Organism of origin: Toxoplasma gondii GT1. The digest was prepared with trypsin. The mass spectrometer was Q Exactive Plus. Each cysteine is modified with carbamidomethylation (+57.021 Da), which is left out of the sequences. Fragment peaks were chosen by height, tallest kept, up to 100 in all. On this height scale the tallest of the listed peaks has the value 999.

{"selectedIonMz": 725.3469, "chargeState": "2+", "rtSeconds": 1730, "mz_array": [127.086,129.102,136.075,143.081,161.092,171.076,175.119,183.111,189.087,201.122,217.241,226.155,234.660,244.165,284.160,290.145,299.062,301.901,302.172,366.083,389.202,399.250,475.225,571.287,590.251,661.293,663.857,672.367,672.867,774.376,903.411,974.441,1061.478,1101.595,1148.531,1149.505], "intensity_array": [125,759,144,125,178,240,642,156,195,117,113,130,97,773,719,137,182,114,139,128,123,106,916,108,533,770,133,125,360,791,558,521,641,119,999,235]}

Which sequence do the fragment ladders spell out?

A neutral mass of 1448.679 Da follows from the precursor at m/z 725.3469 with charge 2+.

y ladder as read from the C-terminus, with water plus a proton (19.018) as the base:
y1 175.119: +156.101 = R
y2 290.145: +115.026 = D
y4 475.225: +185.080 = a gap that may be A + N, or G + Q (this step gives no order)
y5 590.251: +115.026 = D
y6 661.293: +71.042 = A
y7 774.376: +113.083 = L/I
y8 903.411: +129.035 = E
y9 974.441: +71.030 = A
y10 1061.478: +87.037 = S
Delta (MH+ - last y): 388.21 = residues left unassigned

b ions read from the N-terminal end; the starting point is a proton (1.007):
b2 189.087: +188.080 = a gap that may be G + M, or S + T (this step gives no order)
b3 302.172: +113.085 = L/I
b4 389.202: +87.030 = S

So far the sequence reads <188.080>LSSAELAD<185.080>DR, with masses in place of the unread parts. Each L may be isoleucine.

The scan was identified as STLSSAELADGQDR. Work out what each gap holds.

188.080 Da is ST, whose residues add up to 188.080.
185.080 Da is GQ, whose residues add up to 185.080.
The peptide's calculated mass is 1448.674 Da.

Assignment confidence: high
Fragment matches: a2 = 161.092 | b2-H2O = 171.076 | y1 = 175.119 | int. LS-H2O = 183.111 | b2 = 189.087 | int. LS = 201.122 | b3-H2O = 284.160 | y2 = 290.145 | b3 = 302.172 | b4 = 389.202 | y4 = 475.225 | y5 = 590.251 | y6 = 661.293 | y7 = 774.376 | y8 = 903.411 | y9 = 974.441 | y10 = 1061.478 | y11 = 1148.531